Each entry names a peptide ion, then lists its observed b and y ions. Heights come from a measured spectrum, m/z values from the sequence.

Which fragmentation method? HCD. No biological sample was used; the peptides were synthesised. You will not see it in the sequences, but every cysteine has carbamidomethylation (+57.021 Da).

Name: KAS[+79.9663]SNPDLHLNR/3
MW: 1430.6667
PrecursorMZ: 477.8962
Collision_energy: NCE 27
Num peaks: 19
175.119 13 y1+
200.139 11 b2+
270.156 51 y4++
289.162 14 y2+
326.698 100 y5++
384.212 4 y6++
402.246 66 y3+
432.738 39 y7++
489.759 4 y8++
515.721 6 b9++
533.275 6 y9++
539.305 53 y4+
568.213 16 b5+
616.775 6 y10++
652.389 21 y5+
767.416 13 y6+
780.292 31 b7+
864.469 18 y7+
893.376 8 b8+

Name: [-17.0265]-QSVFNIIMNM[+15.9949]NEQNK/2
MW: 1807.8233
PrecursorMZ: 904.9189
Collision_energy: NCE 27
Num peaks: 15
147.113 8 y1+
261.156 8 y2+
298.140 5 b3+
389.214 6 y3+
445.208 24 b4+
559.251 43 b5+
632.300 8 y5+
672.335 100 b6+
779.335 9 y6+
785.419 14 b7+
893.378 30 y7+
1024.419 56 y8+
1137.503 70 y9+
1177.538 5 b10+
1250.587 14 y10+

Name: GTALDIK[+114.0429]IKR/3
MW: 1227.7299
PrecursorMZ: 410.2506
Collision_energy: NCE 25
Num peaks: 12
159.076 11 b2+
175.119 5 y1+
303.214 3 y2+
329.722 3 y4++
386.264 16 y5++
416.298 5 y3+
443.777 42 y6++
500.319 52 y7++
535.838 100 y8++
658.436 8 y4+
771.520 3 y5+
886.547 10 y6+

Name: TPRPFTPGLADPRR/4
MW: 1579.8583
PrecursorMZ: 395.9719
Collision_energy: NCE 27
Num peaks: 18
175.119 9 y1+
214.640 100 y3++
300.169 3 b5++
328.186 3 y9+++
350.692 2 b6++
355.209 4 b3+
364.214 2 y6++
392.725 8 y7++
427.730 1 b8++
428.273 10 y3+
441.251 48 y8++
484.272 1 b9++
491.775 1 y9++
493.944 9 y13+++
599.330 20 b5+
614.337 1 y5+
700.378 10 b6+
854.452 5 b8+